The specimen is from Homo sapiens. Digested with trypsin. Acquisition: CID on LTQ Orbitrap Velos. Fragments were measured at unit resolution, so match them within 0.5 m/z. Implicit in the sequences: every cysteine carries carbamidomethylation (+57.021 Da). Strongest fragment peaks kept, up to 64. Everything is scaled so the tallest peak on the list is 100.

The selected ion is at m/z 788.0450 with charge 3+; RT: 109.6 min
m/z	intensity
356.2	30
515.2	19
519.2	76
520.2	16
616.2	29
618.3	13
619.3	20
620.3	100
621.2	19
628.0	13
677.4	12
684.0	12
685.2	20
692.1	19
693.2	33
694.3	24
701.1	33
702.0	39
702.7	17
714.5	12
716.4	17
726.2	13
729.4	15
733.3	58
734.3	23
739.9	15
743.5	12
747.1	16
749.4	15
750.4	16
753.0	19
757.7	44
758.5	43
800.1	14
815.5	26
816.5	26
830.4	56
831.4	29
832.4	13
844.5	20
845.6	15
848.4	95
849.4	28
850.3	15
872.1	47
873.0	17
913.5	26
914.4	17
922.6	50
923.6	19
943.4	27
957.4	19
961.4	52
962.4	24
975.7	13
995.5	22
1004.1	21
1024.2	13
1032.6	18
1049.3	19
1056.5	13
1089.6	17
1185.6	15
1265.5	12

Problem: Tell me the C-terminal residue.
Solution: Arginine, symbol R.

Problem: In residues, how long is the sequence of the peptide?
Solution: 20 residues.

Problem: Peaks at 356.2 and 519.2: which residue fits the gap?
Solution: The spacing of 163.0 matches tyrosine (Y), whose residue mass is 163.1.

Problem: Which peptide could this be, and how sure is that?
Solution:
1. K(+8)PGMFFNPEESELDLTYGNR(+10) [high, 99%]

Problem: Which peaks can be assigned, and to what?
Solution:
m/z 356.2: y3
m/z 519.2: y4
m/z 520.2: y4 isotope
m/z 620.3: y5
m/z 621.2: y5 isotope
m/z 701.1: b12 2+
m/z 716.4: b6
m/z 733.3: y6
m/z 734.3: y6 isotope
m/z 757.7: b13 2+
m/z 815.5: b14 2+
m/z 830.4: b7
m/z 848.4: y7
m/z 849.4: y7 isotope
m/z 872.1: b15 2+
m/z 913.5: b16-H2O 2+
m/z 922.6: b16 2+
m/z 961.4: y8
m/z 962.4: y8 isotope
m/z 1004.1: b17 2+
m/z 1032.6: b18 2+
m/z 1056.5: b9
m/z 1089.6: b19 2+
m/z 1185.6: b10

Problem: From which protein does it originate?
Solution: Glucose-6-phosphate 1-dehydrogenase (G6PD, P11413), residues 408 to 427.

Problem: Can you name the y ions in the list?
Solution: y3, y4, y5, y6, y7 and y8.

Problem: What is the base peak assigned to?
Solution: That peak, m/z 620.3, is y5: the last 5 residues (TYGNR), charge 1+.

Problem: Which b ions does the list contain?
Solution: b6, b7, b9, b10, b12, b13, b14, b15, b16, b17, b18 and b19.